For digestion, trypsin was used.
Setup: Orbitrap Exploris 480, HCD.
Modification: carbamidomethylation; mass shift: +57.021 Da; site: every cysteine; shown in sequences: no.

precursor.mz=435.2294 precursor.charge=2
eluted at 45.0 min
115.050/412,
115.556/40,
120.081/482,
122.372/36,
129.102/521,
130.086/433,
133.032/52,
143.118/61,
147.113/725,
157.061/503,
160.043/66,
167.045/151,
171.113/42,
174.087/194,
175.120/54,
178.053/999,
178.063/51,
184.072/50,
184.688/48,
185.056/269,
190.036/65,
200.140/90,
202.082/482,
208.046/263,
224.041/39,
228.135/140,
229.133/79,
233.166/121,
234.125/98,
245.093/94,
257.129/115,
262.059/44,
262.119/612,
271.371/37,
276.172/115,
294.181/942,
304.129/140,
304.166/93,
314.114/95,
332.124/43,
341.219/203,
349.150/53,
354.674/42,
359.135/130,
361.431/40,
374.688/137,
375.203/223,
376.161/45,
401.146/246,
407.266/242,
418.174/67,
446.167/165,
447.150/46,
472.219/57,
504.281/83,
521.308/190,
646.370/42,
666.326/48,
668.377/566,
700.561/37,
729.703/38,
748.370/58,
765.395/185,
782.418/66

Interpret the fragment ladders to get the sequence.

The neutral mass of the precursor (m/z 435.2294, 2+) is 868.444 Da.

y series, C-terminal residue first, counted from water plus a proton (19.018):
y1 147.113: +128.095 = K
y2 294.181: +147.068 = F
y3 407.266: +113.085 = L/I
y4 521.308: +114.042 = N
y5 668.377: +147.069 = F
y6 782.418: +114.041 = N
What remains between the final y ion and the whole peptide (MH+)? 87.03 = S

Reading from the N-terminal end, the b series starts at a proton (1.007):
b2 202.082: +201.075 = possibly N + S (order not shown)
b3 349.150: +147.068 = F

The peptide comes out as SNFNIFK, calculated mass 868.444 Da. Caveat: nothing in these steps tells L from I.

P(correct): 99%
Assignments: 294.181 [y2], 147.113 [y1], 262.119 [internal NF], 668.377 [y5], 129.102 [y1-18], 120.081 [imm. F], 202.082 [b2], 130.086 [y1-17], 185.056 [b2-17], 407.266 [y3], 375.203 [internal FNI], 174.087 [a2], 521.308 [y4], 765.395 [y6-17], 446.167 [b4-17], 228.135 [internal NI], 276.172 [y2-18], 234.125 [internal NF-28], 200.140 [internal NI-28], 504.281 [y4-17], 782.418 [y6], 349.150 [b3], 184.072 [b2-18], 376.161 [internal NFN], 332.124 [b3-17]